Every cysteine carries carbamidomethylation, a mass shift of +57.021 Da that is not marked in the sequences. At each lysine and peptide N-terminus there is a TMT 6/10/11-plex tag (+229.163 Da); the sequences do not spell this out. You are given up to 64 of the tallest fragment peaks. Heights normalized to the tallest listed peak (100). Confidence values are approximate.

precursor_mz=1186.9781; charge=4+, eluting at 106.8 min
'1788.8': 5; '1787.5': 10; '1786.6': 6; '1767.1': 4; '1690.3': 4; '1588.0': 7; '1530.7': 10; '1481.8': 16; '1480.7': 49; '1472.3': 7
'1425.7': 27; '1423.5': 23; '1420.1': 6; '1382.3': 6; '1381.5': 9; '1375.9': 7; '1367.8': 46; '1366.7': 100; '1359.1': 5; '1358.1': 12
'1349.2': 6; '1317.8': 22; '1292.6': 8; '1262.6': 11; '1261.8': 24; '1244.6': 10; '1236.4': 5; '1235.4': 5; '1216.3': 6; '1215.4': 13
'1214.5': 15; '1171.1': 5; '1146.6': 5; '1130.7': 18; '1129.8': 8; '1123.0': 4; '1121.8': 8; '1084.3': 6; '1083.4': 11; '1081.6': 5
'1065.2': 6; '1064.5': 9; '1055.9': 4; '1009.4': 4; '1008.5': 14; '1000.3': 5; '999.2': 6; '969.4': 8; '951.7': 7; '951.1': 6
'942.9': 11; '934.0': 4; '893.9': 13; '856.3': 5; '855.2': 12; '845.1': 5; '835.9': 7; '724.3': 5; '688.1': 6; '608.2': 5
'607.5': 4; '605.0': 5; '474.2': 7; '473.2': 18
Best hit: FSEMMNNMGGDEDVDLPEVDGADDDSQDS(ph)DDEKMPDLE
How sure: 55%
Runners-up: FSEMMNNMGGDEDVDLPEVDGADDDS(ph)QDSDDEKMPDLE, 35%
Assigned peaks, assuming the first:
- y4, 473.2
- y4 iso1, 474.2
- b4, 724.3
- b14²⁺, 893.9
- b6, 969.4
- b7, 1083.4
- b7 iso1, 1084.3
- b8, 1214.5
- b8 iso1, 1215.4
- y21²⁺, 1317.8

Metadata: The sample originates from Homo sapiens. The sample: strain: HEK293T; material: cells; extract: phosphopeptide enrichment (Fe-NTA); fraction: 4. Digestion of the proteins employed trypsin. The mass spectrometer used was Orbitrap Fusion Lumos, with CID as the fragmentation method. Fragment m/z values are accurate only to about 0.5.